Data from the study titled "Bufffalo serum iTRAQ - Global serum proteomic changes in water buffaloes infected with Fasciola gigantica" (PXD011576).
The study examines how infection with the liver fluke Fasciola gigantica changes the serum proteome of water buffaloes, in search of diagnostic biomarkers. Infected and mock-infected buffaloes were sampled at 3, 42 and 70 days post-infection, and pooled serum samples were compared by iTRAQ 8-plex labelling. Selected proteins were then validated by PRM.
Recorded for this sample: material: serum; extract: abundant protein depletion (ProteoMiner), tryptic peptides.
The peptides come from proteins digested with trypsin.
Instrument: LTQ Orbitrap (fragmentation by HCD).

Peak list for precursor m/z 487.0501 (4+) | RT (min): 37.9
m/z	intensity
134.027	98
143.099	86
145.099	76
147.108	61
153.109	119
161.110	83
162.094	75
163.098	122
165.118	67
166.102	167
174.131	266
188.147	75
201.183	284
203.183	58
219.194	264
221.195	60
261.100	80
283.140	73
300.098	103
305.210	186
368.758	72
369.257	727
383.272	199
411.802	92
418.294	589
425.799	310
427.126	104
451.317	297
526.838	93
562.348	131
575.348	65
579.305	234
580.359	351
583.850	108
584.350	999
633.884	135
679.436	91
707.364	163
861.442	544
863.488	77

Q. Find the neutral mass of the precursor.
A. 1944.171 Da, from (m/z − 1.00728) × 4.

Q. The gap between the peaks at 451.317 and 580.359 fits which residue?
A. Observed 129.042, residue mass 129.043, matched to glutamate (E).

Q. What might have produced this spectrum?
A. {"[+304.2054]-K[+304.2054]IW[+15.9949]DVVEK[+304.2054]": "90%"}

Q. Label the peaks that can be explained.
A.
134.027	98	?
143.099	86	?
145.099	76	?
147.108	61	?
153.109	119	?
161.110	83	?
162.094	75	?
163.098	122	?
165.118	67	?
166.102	167	?
174.131	266	?
188.147	75	?
201.183	284	?
203.183	58	?
219.194	264	?
221.195	60	?
261.100	80	?
283.140	73	?
300.098	103	?
305.210	186	intact tag
368.758	72	?
369.257	727	b1(2+)
383.272	199	?
411.802	92	?
418.294	589	?
425.799	310	b2(2+)
427.126	104	?
451.317	297	y1
526.838	93	b3(2+)
562.348	131	y2-18
575.348	65	b4-18(2+)
579.305	234	?
580.359	351	y2
583.850	108	?
584.350	999	b4(2+)
633.884	135	b5(2+)
679.436	91	?
707.364	163	?
861.442	544	?
863.488	77	?

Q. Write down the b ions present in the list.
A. b1, b2, b3, b4 and b5.